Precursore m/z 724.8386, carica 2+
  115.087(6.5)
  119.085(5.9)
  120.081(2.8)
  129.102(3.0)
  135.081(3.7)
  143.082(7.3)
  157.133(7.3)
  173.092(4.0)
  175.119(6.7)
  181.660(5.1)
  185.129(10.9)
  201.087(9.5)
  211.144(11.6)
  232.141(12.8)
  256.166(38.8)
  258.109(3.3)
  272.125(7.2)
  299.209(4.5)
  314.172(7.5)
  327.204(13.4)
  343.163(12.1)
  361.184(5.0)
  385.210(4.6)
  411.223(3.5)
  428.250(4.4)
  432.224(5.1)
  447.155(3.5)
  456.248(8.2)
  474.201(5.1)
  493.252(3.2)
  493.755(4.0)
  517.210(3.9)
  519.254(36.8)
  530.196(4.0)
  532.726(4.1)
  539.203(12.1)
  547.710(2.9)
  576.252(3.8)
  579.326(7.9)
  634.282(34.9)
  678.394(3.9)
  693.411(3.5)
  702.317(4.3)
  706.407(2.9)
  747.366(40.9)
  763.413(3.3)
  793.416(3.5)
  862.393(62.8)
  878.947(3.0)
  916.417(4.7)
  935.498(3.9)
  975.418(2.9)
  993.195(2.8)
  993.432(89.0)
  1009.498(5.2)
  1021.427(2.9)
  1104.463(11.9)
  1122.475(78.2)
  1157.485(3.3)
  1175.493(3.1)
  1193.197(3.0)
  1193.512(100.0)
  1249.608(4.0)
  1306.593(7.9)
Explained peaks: 175.119 (y(1) +R), 232.141 (y(2) +G), 361.184 (y(3) +E), 432.224 (y(4) +A), 519.254 (y(5) +S), 634.282 (y(6) +D), 747.366 (y(7) +L), 862.393 (y(8) +D), 993.432 (y(9) +M), 1122.475 (y(10) +E), 1193.512 (y(11) +A), 1306.593 (y(12) +I), 143.082 (b(2) +AA), 256.166 (b(3) +I), 327.204 (b(4) +A), 456.248 (b(5) +E), 702.317 (b(7) +MD), 975.418 (y(9)-H2O), 1104.463 (y(10)-H2O), 1175.493 (y(11)-H2O), 115.087 (a(2)), 299.209 (a(4)), 428.250 (a(5)), 157.133 (int(AI-CO)), 173.092 (int(AE-CO)), 185.129 (int(AI)), 201.087 (int(AE)), 258.109 (int(AEG)), 314.172 (int(IAE)), 385.210 (int(AIAE)), 447.155 (int(AEMD))
Candidates, best first:
1. AAIAEMDLDSAEGR, probability 0.99
Modified residues: none; Molecular formula: C58H97N17O24S; Error: +0.9 ppm; Bonds covered: 12 of 13; Precursor neutral mass: 1447.663 Da; Order taken from the database: none

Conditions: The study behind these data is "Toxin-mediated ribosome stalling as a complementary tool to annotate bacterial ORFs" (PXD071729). The origin of the sample is Mycobacterium tuberculosis H37Rv. The digest was prepared with trypsin. Recorded on Orbitrap Eclipse.